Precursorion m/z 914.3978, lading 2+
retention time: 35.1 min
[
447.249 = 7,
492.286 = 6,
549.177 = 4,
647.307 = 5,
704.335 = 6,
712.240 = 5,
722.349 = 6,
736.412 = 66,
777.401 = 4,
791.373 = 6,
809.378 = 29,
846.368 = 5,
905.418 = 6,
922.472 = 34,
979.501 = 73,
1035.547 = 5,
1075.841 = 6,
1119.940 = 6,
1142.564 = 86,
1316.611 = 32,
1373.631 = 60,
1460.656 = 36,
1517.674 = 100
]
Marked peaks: 492.286 [y(4)]; 736.412 [y(6)]; 922.472 [y(8)]; 979.501 [y(9)]; 1142.564 [y(10)]; 1316.611 [y(11)]; 1373.631 [y(12)]; 1460.656 [y(13)]; 1517.674 [y(14)]
Assignment: M(ox)YGSGC(pam)YGGEPFFVAR, 0.90
Molecular formula: C82H114N20O24S2
Error: +3.0 ppm
Share of listed intensity explained: 83%
Bonds covered: 9 of 15
Residues the ladder does not order: M1-Y2, G9-E10, P11-F12, F13-R16

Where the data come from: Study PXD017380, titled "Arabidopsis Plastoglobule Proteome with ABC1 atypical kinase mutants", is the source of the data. Biological source: Arabidopsis thaliana. The sample: strain: Col-0; time: 2.5 weeks growth; medium: soil, 16 hour photoperiod. The protease used was trypsin. Which instrument? Q Exactive.